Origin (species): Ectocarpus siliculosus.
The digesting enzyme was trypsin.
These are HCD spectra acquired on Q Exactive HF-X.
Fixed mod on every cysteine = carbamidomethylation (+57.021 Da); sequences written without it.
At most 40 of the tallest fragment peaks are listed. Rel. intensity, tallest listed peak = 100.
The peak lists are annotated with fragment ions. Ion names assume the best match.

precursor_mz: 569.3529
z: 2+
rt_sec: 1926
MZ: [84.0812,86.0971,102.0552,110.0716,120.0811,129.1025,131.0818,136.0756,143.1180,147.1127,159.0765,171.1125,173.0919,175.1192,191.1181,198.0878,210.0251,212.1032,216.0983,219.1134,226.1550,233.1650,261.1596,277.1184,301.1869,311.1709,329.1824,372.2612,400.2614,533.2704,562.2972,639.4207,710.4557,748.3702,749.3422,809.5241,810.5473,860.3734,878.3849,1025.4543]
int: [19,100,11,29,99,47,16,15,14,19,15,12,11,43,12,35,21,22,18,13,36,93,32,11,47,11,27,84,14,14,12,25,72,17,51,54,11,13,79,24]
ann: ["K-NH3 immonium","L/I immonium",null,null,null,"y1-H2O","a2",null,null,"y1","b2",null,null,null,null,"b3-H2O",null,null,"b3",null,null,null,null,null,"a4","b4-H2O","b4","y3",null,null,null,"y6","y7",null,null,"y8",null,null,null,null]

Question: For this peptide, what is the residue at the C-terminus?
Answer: K, lysine.

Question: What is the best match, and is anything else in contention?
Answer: GTGLVAAPVPKK (prob. 0.99)

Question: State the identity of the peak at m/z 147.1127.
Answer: m/z 147.1127 is identified as y1, representing the last residue (K), charge 1+.

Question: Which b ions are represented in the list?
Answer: b2, b3 and b4.

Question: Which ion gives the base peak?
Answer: m/z 86.0971 is due to L/I immonium, that is, the immonium ion of leucine or isoleucine.

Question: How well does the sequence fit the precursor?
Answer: Calculated m/z 569.3531 implies an error of -0.4 ppm.